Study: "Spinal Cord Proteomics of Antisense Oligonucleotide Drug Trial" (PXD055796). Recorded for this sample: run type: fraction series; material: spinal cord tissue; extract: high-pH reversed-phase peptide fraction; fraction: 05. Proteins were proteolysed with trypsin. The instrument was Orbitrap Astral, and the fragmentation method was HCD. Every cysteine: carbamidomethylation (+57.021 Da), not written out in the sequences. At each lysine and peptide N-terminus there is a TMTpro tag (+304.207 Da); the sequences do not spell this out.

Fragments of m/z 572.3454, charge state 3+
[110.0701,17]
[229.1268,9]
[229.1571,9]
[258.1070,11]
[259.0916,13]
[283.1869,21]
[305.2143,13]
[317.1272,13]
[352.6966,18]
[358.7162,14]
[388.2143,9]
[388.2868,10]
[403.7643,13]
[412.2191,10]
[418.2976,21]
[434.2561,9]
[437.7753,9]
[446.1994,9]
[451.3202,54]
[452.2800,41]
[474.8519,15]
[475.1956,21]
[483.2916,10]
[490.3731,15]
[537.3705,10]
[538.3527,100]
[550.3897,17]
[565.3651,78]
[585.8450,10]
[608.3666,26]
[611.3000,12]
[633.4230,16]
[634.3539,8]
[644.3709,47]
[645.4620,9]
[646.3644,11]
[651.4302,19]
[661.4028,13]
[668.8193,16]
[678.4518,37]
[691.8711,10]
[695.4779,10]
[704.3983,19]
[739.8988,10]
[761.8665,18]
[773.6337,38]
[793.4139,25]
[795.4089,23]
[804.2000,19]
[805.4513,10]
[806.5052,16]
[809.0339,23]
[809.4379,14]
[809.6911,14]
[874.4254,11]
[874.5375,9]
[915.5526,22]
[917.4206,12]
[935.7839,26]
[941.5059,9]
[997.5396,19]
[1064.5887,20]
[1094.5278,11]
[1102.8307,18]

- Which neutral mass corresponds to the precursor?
  It is 1714.014 Da, since (m/z − 1.00728) × 3 gives that value.

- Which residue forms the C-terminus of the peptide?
  K (lysine).

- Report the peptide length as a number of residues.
  It has 9 residues.

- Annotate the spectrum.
  - 451.32: y1
- 538.35: y2
- 651.43: y3
- 452.28: b1
- 565.37: b2
- 678.45: b3
- 806.51: b4
- 1064.59: b6
- 633.42: y3-H2O
- 537.37: a2
- 305.21: whole tag

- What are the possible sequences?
    FLLQEEISK, probability 0.99

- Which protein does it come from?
  Caspase-8 (CASP8, Q14790), residues 122 to 130.

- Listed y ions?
  y1, y2 and y3.

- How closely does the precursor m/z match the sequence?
  The calculated m/z is 572.3460, so the error is -1.1 ppm.